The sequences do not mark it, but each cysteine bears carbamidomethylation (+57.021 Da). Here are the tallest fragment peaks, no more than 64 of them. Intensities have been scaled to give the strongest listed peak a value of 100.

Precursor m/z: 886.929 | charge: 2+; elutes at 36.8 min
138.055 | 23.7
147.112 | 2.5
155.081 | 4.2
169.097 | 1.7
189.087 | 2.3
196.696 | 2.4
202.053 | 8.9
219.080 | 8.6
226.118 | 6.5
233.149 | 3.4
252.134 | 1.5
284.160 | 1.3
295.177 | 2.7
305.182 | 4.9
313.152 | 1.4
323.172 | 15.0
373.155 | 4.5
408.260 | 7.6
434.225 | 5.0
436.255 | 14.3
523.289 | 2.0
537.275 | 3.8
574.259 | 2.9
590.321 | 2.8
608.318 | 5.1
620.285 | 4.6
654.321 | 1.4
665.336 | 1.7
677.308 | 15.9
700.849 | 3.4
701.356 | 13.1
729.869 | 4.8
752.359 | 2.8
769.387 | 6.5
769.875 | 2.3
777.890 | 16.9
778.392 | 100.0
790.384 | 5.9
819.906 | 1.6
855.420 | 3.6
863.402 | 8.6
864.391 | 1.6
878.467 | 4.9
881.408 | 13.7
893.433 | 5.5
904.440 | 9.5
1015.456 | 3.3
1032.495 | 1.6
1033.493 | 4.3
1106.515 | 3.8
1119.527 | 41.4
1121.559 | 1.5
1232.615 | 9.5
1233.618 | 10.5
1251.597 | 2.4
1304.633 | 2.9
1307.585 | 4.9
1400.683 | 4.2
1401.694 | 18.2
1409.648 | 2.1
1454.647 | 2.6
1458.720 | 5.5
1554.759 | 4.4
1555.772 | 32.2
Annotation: 1119.53 = y11, 777.89 = y16++, 677.31 = y7, 323.17 = internal-PGPA, 436.26 = internal-PGPAI, 1233.62 = y12 13C, 904.44 = y9, 1232.62 = y12, 219.08 = b2, 769.39 = y16-NH3++, 226.12 = internal-GPA, 790.38 = y8, 434.23 = y4, 305.18 = y3, 620.29 = y6, 373.16 = b4, 1554.76 = y16, 1400.68 = y14, 155.08 = b2-CH4SO, 700.85 = y14++, 1015.46 = y10-NH3, 147.11 = y1, 523.29 = internal-PGPAIS, 1032.50 = y10, 252.13 = b3-CH4SO, 654.32 = b7
Top hit: AM[+15.9949]PGPAISQNIGGEEGTK 99%
Elemental formula: C73H121N21O28S
Theoretical neutral mass: 1771.8411 Da
Share of listed intensity explained: 40%
Cleavages seen: 12 of 17
Source protein: Conidiation-specific protein 6 (SMACR_05208, A0A8S8ZSI3)
Position in protein: 48-65
Organism: Sordaria macrospora

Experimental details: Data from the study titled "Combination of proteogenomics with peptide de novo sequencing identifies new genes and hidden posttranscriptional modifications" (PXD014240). Species sampled: Sordaria macrospora. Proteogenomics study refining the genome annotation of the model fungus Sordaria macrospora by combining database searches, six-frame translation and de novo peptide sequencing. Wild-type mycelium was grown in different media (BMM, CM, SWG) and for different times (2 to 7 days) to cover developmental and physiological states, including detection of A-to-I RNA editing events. Sample conditions: strain: R19027 (wild type); genotype: wild type; genome: PRJNA391581; material: mycelium; time: 7 days; medium: BMM liquid medium; method: trypsin digestion, pH 8. Digestion enzyme: trypsin.